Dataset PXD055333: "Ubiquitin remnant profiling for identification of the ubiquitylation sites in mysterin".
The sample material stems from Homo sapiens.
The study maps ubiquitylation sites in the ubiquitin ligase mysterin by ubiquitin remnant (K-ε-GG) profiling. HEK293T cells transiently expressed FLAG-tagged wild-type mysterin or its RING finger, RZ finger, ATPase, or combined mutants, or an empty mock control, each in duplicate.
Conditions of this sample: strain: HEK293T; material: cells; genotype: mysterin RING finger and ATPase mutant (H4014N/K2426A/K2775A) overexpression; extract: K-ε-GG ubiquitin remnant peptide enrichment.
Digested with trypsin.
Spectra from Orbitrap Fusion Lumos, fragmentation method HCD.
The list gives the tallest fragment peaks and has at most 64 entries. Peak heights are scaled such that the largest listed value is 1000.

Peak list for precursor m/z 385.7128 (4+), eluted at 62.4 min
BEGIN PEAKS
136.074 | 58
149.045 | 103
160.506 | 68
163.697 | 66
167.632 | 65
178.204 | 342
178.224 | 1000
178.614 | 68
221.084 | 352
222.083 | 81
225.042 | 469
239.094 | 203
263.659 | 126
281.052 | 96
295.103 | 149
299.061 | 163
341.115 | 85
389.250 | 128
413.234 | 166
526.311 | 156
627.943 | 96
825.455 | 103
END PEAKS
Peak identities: y3 +TLR = 389.250, y4 +H = 526.311, y4^2+ = 263.659, y7 +GEL = 825.455, y7^2+ = 413.234
Candidate sequences: {"MDK(gg)LLGELHTLR": "highly likely, 90%"}
PTMs: a diglycine remnant of ubiquitin on K3; Elemental formula: C66H114N20O20S; Cleavages seen: 3 of 11; Protein's organism: Homo sapiens; Precursor neutral mass: 1538.822 Da; Residues the ladder does not order: M1-L5, G6-L8, T10-R12